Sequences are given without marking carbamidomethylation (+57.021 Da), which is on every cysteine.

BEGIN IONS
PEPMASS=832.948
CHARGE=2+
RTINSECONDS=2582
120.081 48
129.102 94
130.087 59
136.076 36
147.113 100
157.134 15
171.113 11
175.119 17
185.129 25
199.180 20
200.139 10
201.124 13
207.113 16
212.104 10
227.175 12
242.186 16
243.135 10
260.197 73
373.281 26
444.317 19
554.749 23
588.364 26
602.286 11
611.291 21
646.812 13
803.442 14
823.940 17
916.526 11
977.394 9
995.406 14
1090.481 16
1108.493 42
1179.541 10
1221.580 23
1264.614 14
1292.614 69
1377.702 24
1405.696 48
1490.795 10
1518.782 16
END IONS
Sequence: ETSGDYRDALLALLK [0.99]
Mods: none; Explained intensity: 84%; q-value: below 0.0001; Source protein: Annexin (EmuJ_000244000, A0A087W210); Protein positions: 229-243; Protein's organism: Echinococcus multilocularis
Explained peaks: 129.102 y1-H2O, 130.087 y1-NH3, 136.076 imm Y, 147.113 y1, 157.134 internal-AL-CO, 185.129 internal-AL, 199.180 internal-LL-CO, 227.175 internal-LL, 242.186 y2-H2O, 260.197 y2, 373.281 y3, 444.317 y4, 554.749 b10 2+, 588.364 y10 2+, 602.286 b11-H2O 2+, 611.291 b11 2+, 646.812 b12 2+, 823.940 parent-H2O 2+, 977.394 b9-H2O, 995.406 b9, 1090.481 b10-H2O, 1108.493 b10, 1221.580 b11, 1264.614 a12, 1292.614 b12, 1377.702 a13, 1405.696 b13, 1490.795 a14, 1518.782 b14

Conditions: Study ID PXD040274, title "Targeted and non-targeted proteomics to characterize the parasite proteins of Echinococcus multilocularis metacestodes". The sample analysed here came from Echinococcus multilocularis. The peptides result from digestion with trypsin. Note that fragmentation was by HCD.